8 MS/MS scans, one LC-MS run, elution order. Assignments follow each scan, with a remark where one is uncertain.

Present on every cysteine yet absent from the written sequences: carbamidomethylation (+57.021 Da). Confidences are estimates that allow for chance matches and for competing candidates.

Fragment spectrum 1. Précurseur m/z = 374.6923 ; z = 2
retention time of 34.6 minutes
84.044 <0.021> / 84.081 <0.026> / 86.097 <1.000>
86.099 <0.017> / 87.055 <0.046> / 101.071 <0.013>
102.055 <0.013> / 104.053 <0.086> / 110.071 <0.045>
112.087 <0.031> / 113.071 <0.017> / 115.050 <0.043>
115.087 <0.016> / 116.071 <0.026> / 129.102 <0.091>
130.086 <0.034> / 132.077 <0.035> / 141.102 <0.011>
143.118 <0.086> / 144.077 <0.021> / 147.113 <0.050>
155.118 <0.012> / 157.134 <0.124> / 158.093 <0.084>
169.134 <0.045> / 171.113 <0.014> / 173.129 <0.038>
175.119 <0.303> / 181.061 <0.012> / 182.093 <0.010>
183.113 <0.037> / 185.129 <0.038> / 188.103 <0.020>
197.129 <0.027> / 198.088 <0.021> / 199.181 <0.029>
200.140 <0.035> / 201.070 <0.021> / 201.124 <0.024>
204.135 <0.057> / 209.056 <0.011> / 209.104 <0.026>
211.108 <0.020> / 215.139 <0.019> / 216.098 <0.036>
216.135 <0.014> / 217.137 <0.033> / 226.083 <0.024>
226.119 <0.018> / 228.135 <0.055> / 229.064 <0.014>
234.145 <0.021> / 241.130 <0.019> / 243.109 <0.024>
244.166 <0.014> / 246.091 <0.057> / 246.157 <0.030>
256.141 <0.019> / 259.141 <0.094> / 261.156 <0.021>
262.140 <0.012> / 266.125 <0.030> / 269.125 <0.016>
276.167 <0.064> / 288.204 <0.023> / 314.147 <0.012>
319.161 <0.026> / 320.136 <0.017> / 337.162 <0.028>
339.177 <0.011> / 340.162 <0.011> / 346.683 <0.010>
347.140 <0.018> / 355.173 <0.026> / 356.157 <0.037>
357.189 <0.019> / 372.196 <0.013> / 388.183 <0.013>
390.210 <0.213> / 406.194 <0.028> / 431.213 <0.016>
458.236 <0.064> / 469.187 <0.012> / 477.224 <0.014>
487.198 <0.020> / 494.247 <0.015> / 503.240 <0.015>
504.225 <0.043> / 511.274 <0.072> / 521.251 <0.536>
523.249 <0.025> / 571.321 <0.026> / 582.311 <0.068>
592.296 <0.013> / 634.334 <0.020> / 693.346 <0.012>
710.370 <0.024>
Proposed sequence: GGIMNTR
Confidence: fairly high, 90%
Annotation: imm L/I at 86.097 | y_4 at 521.251 | y_1 at 175.119 | y_3 at 390.210 | y_2-NH3 at 259.141 | int GI-CO at 143.118 | imm M at 104.053 | y_1-NH3 at 158.093 | y_2 at 276.167 | int MN at 246.091 | b_3 at 228.135 | a_2 at 87.055 | b_2 at 115.050 | y_4-NH3 at 504.225 | int NT at 216.098 | a_3 at 200.140 | imm R-NH3 at 112.087 | int NT-H2O at 198.088 | y_5 at 634.334 | int NT-CO at 188.103 | int MNT at 347.140 | y_4-H2O at 503.240 | int GI at 171.113 | y_3-H2O at 372.196

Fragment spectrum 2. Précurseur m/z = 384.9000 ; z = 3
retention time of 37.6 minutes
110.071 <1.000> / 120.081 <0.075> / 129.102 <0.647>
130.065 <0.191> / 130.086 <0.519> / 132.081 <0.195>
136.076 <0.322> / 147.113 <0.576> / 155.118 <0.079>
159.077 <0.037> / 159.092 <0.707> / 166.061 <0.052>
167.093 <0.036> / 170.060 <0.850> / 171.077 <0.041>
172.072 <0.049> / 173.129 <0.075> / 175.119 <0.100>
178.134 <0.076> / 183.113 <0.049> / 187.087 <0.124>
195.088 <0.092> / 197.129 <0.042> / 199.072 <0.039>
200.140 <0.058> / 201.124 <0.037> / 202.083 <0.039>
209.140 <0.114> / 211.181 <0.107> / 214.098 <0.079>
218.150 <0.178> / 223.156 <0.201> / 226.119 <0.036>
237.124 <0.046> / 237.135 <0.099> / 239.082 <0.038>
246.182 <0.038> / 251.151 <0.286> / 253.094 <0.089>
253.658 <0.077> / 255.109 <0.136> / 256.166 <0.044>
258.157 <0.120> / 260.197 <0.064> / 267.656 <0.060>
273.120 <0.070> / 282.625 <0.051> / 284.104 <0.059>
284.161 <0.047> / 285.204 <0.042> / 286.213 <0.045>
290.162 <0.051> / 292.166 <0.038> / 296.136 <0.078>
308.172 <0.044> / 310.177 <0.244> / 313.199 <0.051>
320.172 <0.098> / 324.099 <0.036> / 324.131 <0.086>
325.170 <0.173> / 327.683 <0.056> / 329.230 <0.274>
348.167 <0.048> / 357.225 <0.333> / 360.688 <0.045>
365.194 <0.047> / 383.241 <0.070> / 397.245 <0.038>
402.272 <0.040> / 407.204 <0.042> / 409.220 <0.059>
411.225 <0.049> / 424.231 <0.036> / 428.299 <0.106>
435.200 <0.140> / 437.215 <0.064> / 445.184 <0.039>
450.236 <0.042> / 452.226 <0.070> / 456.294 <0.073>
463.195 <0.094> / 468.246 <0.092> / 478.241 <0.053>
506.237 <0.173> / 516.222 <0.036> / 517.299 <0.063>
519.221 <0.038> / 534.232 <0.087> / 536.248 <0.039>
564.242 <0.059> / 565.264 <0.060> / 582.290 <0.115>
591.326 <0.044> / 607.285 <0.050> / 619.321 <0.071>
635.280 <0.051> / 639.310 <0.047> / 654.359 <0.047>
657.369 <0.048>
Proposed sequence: RTVVSNIHVK
Confidence: high, 99%
Annotation: imm H at 110.071 | y_1-H2O at 129.102 | y_1 at 147.113 | y_1-NH3 at 130.086 | b_3 at 357.225 | a_3 at 329.230 | b_2 at 258.157 | a_4 at 428.299 | b_4 at 456.294 | y_3 at 383.241 | int SNIH at 452.226 | b_6 at 657.369 | int NIH at 365.194 | y_2 at 246.182

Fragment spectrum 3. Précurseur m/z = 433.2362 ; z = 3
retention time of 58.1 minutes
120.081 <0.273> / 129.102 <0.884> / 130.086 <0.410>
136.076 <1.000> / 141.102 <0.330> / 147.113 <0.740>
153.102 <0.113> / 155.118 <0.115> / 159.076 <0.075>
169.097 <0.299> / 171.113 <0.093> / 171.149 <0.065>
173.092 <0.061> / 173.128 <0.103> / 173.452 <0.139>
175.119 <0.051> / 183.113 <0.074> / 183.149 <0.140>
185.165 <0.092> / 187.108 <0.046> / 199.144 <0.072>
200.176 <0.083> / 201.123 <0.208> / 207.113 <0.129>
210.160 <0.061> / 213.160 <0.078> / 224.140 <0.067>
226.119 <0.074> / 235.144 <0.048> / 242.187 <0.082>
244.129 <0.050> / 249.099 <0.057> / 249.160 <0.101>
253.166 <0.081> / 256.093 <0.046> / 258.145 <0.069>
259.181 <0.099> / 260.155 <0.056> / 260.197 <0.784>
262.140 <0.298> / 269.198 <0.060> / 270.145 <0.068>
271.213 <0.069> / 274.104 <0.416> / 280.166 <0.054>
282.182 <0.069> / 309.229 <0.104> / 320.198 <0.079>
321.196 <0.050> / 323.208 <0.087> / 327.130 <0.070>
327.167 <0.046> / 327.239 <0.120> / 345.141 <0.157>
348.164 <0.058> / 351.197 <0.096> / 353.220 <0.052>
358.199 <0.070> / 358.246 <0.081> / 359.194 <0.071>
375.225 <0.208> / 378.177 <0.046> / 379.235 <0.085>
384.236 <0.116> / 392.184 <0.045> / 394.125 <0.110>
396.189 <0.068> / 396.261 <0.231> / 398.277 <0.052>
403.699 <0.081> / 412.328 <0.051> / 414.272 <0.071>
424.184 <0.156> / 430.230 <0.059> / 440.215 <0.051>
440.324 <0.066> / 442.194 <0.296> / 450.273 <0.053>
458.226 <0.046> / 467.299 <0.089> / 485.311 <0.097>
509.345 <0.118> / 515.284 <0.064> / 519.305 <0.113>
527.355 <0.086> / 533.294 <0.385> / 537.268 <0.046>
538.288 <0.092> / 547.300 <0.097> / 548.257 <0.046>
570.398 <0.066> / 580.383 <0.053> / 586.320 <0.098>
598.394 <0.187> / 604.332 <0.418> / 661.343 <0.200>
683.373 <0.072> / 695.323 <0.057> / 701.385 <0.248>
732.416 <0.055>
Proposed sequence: IRNYNVYLDK
Confidence: high, 99%
Annotation: imm Y at 136.076 | y_1-H2O at 129.102 | y_1 at 147.113 | y_1-NH3 at 130.086 | y_2 at 262.140 | y_3 at 375.225 | b_5 at 661.343 | b_3 at 384.236 | a_4 at 519.305 | b_4 at 547.300 | y_4 at 538.288 | b_2-NH3 at 253.166 | y_3-NH3 at 358.199 | y_2-H2O at 244.129 | int RNYN at 548.257 | int YLD at 392.184

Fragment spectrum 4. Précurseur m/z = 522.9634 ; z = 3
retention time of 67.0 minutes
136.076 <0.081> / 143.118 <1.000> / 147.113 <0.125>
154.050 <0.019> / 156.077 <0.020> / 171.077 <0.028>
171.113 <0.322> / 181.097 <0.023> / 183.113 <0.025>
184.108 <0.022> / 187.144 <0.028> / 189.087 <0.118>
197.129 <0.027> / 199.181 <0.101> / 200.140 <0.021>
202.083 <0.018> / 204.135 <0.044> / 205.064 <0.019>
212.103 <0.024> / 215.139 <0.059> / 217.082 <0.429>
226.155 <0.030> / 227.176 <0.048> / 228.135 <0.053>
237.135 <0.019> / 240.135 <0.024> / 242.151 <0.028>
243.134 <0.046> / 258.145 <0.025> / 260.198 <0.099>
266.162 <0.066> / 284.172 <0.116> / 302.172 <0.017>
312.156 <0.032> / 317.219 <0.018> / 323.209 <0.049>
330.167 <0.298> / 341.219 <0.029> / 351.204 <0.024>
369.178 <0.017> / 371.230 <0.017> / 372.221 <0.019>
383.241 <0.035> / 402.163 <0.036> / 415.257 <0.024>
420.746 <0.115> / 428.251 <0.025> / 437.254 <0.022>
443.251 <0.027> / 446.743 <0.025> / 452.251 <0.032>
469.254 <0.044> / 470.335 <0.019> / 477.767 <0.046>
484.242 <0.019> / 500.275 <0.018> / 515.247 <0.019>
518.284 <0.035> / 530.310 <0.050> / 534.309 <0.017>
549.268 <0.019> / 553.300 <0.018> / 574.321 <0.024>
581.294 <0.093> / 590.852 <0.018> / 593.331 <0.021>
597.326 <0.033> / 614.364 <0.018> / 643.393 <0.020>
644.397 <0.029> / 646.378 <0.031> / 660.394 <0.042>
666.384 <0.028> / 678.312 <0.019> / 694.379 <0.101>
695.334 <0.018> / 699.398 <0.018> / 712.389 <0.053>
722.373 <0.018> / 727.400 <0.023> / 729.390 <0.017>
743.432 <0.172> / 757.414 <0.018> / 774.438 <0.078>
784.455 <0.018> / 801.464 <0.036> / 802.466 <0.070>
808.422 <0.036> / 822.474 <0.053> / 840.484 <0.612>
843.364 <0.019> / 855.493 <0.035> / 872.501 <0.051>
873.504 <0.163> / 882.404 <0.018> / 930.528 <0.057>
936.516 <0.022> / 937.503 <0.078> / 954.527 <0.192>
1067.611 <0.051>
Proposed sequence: AVSELINPPKEELK
Confidence: high, 99%
Annotation: a_2 at 143.118 | y_7 at 840.484 | int SE at 217.082 | b_2 at 171.113 | int SEL at 330.167 | y_8 at 954.527 | y_6 at 743.432 | y_1 at 147.113 | int SE-CO at 189.087 | y_7 2+ at 420.746 | int LI-CO at 199.181 | int PPKEEL at 694.379 | y_2 at 260.198 | int PPKEE at 581.294 | y_8-NH3 at 937.503 | int EL-CO at 215.139 | y_7-H2O at 822.474 | int IN at 228.135 | y_9 at 1067.611 | int PPK at 323.209 | int LI at 227.176 | y_8 2+ at 477.767 | int EL at 243.134 | y_8-NH3 2+ at 469.254 | y_4 at 518.284 | int PKEEL at 597.326 | int SEL-H2O at 312.156 | int PPKE at 452.251 | y_5 at 646.378 | int PK at 226.155 | int LIN at 341.219 | int SELI at 443.251 | b_3 at 258.145 | int NP at 212.103 | b_3-H2O at 240.135 | b_7 at 727.400 | int NP-CO at 184.108 | y_11 3+ at 437.254 | y_8-H2O at 936.516 | int IN-CO at 200.140 | y_6 2+ at 372.221 | int PKEE at 484.242 | b_5 at 500.275 | y_10 2+ at 590.852 | b_4-H2O at 369.178 | y_9 2+ at 534.309 | y_3-H2O at 371.230
Looks chimeric with: GIAGTIFVHK [z=2] - b_3 at 242.151 | y_2 at 284.172 | y_3 at 383.241 | y_4 at 530.310 | y_5 at 643.393 | y_7 at 801.464 | y_8 at 872.501

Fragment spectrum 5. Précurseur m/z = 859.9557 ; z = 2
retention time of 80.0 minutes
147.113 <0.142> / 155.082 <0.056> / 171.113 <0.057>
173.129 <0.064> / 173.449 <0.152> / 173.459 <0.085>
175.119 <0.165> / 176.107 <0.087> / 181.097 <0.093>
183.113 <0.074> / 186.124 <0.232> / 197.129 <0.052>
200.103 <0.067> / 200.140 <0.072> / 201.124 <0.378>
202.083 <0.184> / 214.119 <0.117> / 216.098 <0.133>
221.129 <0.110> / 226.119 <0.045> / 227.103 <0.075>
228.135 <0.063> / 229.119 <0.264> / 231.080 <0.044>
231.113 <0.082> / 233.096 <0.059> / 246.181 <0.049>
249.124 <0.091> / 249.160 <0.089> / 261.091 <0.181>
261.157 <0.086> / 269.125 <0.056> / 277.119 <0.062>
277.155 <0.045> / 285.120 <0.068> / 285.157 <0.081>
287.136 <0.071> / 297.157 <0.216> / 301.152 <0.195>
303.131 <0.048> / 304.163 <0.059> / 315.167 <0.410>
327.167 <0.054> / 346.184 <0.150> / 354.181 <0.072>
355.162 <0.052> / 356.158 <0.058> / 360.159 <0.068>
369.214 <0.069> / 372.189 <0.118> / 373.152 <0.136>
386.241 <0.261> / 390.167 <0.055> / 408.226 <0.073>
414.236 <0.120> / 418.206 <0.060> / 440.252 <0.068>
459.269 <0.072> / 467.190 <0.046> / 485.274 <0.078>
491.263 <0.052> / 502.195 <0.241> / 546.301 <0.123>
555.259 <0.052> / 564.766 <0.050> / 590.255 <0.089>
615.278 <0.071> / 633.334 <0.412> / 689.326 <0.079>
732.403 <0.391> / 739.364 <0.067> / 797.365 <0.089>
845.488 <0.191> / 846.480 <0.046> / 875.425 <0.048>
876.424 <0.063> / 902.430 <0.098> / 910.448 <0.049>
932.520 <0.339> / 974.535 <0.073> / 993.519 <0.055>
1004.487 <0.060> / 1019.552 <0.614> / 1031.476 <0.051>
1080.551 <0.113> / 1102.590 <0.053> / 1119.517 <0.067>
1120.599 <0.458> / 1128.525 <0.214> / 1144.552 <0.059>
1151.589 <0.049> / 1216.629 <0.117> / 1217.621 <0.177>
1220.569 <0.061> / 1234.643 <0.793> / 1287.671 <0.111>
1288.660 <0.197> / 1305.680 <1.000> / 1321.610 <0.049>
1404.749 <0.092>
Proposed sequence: LSNVANTSSIVSSLGNR
Confidence: high, 99%
Annotation: y_13 at 1305.680 | y_12 at 1234.643 | y_10 at 1019.552 | y_11 at 1120.599 | y_6 at 633.334 | b_3 at 315.167 | y_7 at 732.403 | b_2 at 201.124 | y_9 at 932.520 | a_4 at 386.241 | int NV-CO at 186.124 | b_3-H2O at 297.157 | y_13-NH3 at 1288.660 | int SNV at 301.152 | y_8 at 845.488 | int SN at 202.083 | y_12-NH3 at 1217.621 | y_1 at 175.119 | y_3 at 346.184 | int NT at 216.098 | y_5 at 546.301 | b_4 at 414.236 | int SNVA at 372.189 | int NV at 214.119 | y_12-H2O at 1216.629 | y_13-H2O at 1287.671 | y_14 at 1404.749 | int NVA at 285.157 | b_5 at 485.274 | b_2-H2O at 183.113 | y_4 at 459.269 | int NTS-H2O at 285.120 | a_2 at 173.129 | int VA at 171.113 | y_11-H2O at 1102.590 | int NTS at 303.131
Looks chimeric with: GAASNTASFLNQM[+15.9949]FNK [z=2] - y_1 at 147.113 | b_3 at 200.103 | y_2 at 261.157 | b_4 at 287.136 | y_3 at 408.226 | y_4 at 555.259 | y_6 at 797.365 | y_7 at 910.448 | y_9 at 1144.552

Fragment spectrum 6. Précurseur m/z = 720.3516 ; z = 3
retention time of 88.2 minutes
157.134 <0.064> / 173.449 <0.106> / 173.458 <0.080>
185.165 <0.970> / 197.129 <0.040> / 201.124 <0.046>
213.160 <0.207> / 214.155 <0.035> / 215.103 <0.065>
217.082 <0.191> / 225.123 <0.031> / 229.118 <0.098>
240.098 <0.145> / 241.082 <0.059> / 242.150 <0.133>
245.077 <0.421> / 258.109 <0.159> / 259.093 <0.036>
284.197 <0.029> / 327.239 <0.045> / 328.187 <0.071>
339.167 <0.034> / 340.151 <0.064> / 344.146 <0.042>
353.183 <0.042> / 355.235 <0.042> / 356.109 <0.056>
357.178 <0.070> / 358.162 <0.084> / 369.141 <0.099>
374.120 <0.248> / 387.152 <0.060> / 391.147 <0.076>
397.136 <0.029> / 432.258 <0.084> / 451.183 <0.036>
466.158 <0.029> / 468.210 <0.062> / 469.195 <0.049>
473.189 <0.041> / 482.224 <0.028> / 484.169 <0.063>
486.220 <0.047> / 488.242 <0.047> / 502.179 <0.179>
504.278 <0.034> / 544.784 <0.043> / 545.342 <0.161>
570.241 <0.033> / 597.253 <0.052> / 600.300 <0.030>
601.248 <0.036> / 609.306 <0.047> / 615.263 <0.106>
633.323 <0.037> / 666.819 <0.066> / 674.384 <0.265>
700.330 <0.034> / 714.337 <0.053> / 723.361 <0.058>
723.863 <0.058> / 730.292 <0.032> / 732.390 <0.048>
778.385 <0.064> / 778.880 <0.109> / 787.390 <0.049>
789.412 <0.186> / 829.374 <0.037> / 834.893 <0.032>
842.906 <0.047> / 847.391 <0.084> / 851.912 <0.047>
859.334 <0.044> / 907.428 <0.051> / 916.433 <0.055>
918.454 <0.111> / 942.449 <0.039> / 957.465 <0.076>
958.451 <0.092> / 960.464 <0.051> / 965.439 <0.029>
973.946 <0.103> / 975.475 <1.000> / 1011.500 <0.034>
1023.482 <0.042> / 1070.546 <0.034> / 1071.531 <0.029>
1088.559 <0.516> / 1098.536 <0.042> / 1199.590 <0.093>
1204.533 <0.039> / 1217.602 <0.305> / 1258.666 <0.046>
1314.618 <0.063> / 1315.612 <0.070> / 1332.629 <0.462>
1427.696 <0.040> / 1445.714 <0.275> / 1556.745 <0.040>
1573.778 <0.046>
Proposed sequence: IVDEEQLDELGEDELREK
Confidence: high, 99%
Annotation: y_8 at 975.475 | a_2 at 185.165 | y_9 at 1088.559 | y_11 at 1332.629 | int DE at 245.077 | y_10 at 1217.602 | y_12 at 1445.714 | y_5 at 674.384 | int DEE at 374.120 | b_2 at 213.160 | int DE-CO at 217.082 | y_6 at 789.412 | int DEEQ at 502.179 | y_4 at 545.342 | int EQ at 258.109 | int EQ-H2O at 240.098 | int QL at 242.150 | y_7 at 918.454 | y_13-NH3 2+ at 778.880 | y_16 2+ at 973.946 | int EEQ-H2O at 369.141 | int LD at 229.118 | y_10-H2O at 1199.590 | y_8-NH3 at 958.451 | int LDE at 358.162 | y_3 at 432.258 | y_8-H2O at 957.465 | b_3 at 328.187 | y_11-NH3 at 1315.612 | int QLD at 357.178 | y_11 2+ at 666.819 | int VD at 215.103 | y_13-H2O 2+ at 778.385 | int LDE-H2O at 340.151 | y_11-H2O at 1314.618 | int EEQ at 387.152 | int EE-H2O at 241.082 | y_12 2+ M+1 at 723.863 | y_12 2+ at 723.361 | int DEE-H2O at 356.109 | y_15 2+ at 916.433 | b_6 at 714.337 | y_15-H2O 2+ at 907.428 | y_13 2+ at 787.390 | y_14 2+ at 851.912 | int EQLD at 486.220 | y_10 2+ at 609.306 | y_14-H2O 2+ at 842.906 | y_8 2+ at 488.242 | y_13 at 1573.778 | int LD-CO at 201.124 | y_9 2+ at 544.784 | int VDE at 344.146 | y_17 2+ at 1023.482 | int VDEE at 473.189 | y_12-H2O at 1427.696 | y_13-NH3 at 1556.745 | b_8 at 942.449 | int EE at 259.093 | int QL-CO at 214.155 | y_9-H2O at 1070.546 | y_10-H2O 2+ at 600.300 | y_9-NH3 at 1071.531 | y_16-NH3 2+ at 965.439

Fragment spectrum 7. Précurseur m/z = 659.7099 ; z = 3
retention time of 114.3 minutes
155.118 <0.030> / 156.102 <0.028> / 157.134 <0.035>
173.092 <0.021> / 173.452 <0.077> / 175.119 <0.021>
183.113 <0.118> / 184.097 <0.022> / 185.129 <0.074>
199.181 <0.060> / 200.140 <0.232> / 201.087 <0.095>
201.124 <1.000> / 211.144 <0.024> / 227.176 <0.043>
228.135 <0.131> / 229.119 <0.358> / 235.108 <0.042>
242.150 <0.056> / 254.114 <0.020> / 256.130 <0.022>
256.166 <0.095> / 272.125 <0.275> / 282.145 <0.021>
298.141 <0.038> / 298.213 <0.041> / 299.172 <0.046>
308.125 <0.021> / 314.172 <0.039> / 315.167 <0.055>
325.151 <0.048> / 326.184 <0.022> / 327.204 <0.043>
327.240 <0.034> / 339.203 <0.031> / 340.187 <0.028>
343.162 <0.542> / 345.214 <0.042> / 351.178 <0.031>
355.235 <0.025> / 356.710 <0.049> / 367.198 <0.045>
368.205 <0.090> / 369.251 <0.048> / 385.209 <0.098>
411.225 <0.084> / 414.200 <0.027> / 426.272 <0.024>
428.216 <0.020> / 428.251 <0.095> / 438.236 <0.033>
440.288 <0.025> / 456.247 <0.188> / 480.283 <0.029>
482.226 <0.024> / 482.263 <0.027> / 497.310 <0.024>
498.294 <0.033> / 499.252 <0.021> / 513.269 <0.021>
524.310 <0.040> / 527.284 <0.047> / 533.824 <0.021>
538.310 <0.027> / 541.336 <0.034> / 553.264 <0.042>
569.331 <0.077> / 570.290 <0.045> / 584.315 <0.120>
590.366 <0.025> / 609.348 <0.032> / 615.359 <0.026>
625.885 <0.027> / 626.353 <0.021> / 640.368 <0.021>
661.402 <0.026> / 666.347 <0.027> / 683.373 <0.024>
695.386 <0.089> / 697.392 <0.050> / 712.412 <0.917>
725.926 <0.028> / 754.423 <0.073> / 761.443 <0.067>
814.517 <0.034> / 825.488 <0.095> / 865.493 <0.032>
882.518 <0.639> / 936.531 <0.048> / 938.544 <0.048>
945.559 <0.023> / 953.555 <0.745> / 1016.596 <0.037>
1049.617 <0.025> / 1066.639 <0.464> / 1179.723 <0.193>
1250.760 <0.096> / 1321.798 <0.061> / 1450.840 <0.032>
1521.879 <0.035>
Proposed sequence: DLNIAEAALLAGIPNRPTK
Confidence: high, 99%
Annotation: a_2 at 201.124 | y_6 at 712.412 | y_9 at 953.555 | y_8 at 882.518 | b_3 at 343.162 | y_10 at 1066.639 | b_2 at 229.119 | int AEA at 272.125 | int LN-CO at 200.140 | y_11 at 1179.723 | b_4 at 456.247 | int LN at 228.135 | int IAEA at 385.209 | y_12 at 1250.760 | a_4 at 428.251 | int AE at 201.087 | int AAL at 256.166 | int PNR at 368.205 | y_6-NH3 at 695.386 | int IA at 185.129 | y_15 2+ at 761.443 | y_13 at 1321.798 | int LL-CO at 199.181 | int LAG at 242.150 | a_3 at 315.167 | y_6 2+ at 356.710 | y_9-NH3 at 936.531 | b_3-H2O at 325.151 | int AALL at 369.251 | b_5 at 527.284 | int NIA at 299.172 | y_3-H2O at 327.204 | int LL at 227.176 | y_3 at 345.214 | int ALL at 298.213 | int IAE at 314.172 | y_15 at 1521.879 | int IA-CO at 157.134 | b_4-H2O at 438.236 | b_17 2+ at 865.493 | y_14 at 1450.840 | int AGIP at 339.203 | y_14 2+ at 725.926 | y_12 2+ at 625.885 | y_5 at 615.359 | y_13 2+ at 661.402 | y_11 2+ at 590.366 | y_10-NH3 at 1049.617 | int LLAG at 355.235 | int IP at 211.144 | y_10 2+ at 533.824 | int AE-CO at 173.092 | int AEA-H2O at 254.114 | int NIAE at 428.216

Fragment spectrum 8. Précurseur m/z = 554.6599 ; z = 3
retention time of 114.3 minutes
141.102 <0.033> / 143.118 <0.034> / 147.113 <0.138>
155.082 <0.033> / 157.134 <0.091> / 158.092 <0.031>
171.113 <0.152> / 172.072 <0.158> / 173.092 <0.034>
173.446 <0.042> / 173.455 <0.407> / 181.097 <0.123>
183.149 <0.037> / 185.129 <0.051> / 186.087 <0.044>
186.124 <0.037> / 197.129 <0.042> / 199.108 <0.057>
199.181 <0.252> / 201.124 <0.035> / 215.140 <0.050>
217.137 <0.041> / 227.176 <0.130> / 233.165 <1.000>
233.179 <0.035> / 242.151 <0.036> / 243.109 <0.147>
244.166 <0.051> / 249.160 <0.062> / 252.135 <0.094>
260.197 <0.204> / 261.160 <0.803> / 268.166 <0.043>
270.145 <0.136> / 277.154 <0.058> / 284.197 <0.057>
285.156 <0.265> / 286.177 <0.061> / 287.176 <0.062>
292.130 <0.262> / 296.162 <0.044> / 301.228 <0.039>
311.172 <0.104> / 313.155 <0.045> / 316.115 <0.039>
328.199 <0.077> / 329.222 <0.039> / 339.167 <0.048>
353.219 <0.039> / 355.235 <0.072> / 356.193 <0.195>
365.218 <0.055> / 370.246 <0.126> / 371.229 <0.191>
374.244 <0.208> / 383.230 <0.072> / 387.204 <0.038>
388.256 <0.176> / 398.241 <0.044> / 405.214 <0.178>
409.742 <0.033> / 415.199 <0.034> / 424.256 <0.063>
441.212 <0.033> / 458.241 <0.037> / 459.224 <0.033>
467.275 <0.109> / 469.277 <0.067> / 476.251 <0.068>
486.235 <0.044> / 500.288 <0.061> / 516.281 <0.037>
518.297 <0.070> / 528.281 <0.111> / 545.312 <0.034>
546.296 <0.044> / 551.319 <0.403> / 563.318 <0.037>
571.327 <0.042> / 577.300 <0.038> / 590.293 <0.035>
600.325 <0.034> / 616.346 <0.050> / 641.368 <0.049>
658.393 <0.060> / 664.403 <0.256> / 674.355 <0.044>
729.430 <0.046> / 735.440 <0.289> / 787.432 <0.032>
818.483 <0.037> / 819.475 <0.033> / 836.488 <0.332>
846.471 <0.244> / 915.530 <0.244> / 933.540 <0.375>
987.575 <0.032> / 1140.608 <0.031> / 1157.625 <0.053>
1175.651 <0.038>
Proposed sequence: IFILGNAPTALYQLK
Confidence: low, 50%
Other candidates: IFIIGNAPTALYQLK (low, 50%)
Annotation (first sequence): a_2 at 233.165 | b_2 at 261.160 | y_4 at 551.319 | y_8 at 933.540 | y_7 at 836.488 | y_6 at 735.440 | int LGN at 285.156 | int YQ at 292.130 | y_5 at 664.403 | int IL-CO at 199.181 | y_8-H2O at 915.530 | b_3 at 374.244 | y_2 at 260.197 | int LGNA at 356.193 | y_3-NH3 at 371.229 | int LYQ at 405.214 | y_3 at 388.256 | int GN at 172.072 | int LG at 171.113 | int GNA at 243.109 | y_1 at 147.113 | int APT at 270.145 | int IL at 227.176 | y_3-H2O at 370.246 | int PT-H2O at 181.097 | y_8 2+ at 467.275 | int APT-H2O at 252.135 | int AL-CO at 157.134 | int PTAL at 383.230 | int LYQL at 518.297 | int ALYQ at 476.251 | int LY-CO at 249.160 | int TAL at 286.177 | b_6 at 658.393 | int LY at 277.154 | int ILG at 284.197 | int PT at 199.108 | y_11-H2O at 1157.625 | int AL at 185.129 | b_6-NH3 at 641.368 | b_7 at 729.430 | int PTALYQ at 674.355 | int NA at 186.087 | int ILGN at 398.241 | int PTALY at 546.296 | int TAL-H2O at 268.166 | y_11 at 1175.651 | y_7-H2O at 818.483 | int QL at 242.151 | int LG-CO at 143.118 | int TA at 173.092 | int TA-H2O at 155.082 | y_7-H2O 2+ at 409.742 | int NA-CO at 158.092

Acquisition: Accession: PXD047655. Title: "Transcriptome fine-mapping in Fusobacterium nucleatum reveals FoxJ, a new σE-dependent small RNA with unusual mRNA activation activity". Sampled organism(s): Fusobacterium nucleatum subsp. nucleatum ATCC 23726. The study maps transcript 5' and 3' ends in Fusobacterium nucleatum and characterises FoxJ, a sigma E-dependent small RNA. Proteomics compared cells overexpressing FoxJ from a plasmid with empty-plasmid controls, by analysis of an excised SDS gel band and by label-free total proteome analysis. Sample conditions: strain: ATCC 23726; material: cells; genome: NZ_CP028109.1. Enzyme: trypsin. Acquisition details: instrument Orbitrap Fusion, fragmentation HCD.